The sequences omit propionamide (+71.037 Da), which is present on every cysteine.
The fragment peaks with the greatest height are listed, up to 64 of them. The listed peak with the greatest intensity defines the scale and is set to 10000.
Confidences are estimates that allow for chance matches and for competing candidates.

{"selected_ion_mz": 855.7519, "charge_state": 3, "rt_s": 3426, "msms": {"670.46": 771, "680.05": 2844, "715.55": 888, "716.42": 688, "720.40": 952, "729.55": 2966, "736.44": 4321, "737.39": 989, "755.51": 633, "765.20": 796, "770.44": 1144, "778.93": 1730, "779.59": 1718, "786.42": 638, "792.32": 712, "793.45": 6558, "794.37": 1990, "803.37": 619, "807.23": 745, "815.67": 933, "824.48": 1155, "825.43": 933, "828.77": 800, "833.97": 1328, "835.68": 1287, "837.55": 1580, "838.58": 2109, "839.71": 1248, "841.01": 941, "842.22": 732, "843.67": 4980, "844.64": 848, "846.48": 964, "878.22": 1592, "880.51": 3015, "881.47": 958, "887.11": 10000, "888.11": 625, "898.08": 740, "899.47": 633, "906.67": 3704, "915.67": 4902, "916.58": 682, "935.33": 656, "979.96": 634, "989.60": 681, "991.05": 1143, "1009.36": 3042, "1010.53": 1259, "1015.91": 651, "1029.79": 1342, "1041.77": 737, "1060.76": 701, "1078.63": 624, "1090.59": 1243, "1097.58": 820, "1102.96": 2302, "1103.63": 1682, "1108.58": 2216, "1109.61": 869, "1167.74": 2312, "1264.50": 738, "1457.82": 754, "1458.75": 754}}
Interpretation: VVDRFVADAQEAGVVESGPMFEGR, good, 90%
Explained intensity: 65%
Bonds covered: 9 of 23
Ions assigned: 736.44 y_6, 793.45 y_7, 880.51 y_8, 1009.36 y_9, 1108.58 y_10, 680.05 b_13 2+, 1457.82 b_14, 729.55 b_14 2+, 778.93 b_15 2+, 843.67 b_16 2+, 887.11 b_17 2+, 915.67 b_18 2+, 1029.79 b_20 2+, 1102.96 b_21 2+, 1167.74 b_22 2+, 1090.59 y_10-H2O, 720.40 b_14-H2O 2+, 878.22 b_17-H2O 2+, 906.67 b_18-H2O 2+, 737.39 y_6 13C, 794.37 y_7 13C, 881.47 y_8 13C, 1010.53 y_9 13C, 1109.61 y_10 13C, 1458.75 b_14 13C

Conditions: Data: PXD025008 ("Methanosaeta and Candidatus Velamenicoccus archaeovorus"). Differential ultracentrifugation (10 000 S and 100 S), protein extraction, SDS-PAGE with 10 slices per lane, in-gel trypsin digestion, C18 ZipTip cleanup, Easy-nLC II nano-HPLC with LTQ Orbitrap Velos MS/MS. Sample conditions: run type: fraction series; organism: Methanosaeta and Candidatus Velamenicoccus archaeovorus (enrichment culture); material: cells; medium: methanogenic medium with limonene as carbon source; fraction: gel slice 10. Proteins were cut into peptides with trypsin. MS/MS on LTQ Orbitrap Velos, fragmentation by CID. MS2 resolution: low (0.5 m/z tolerance).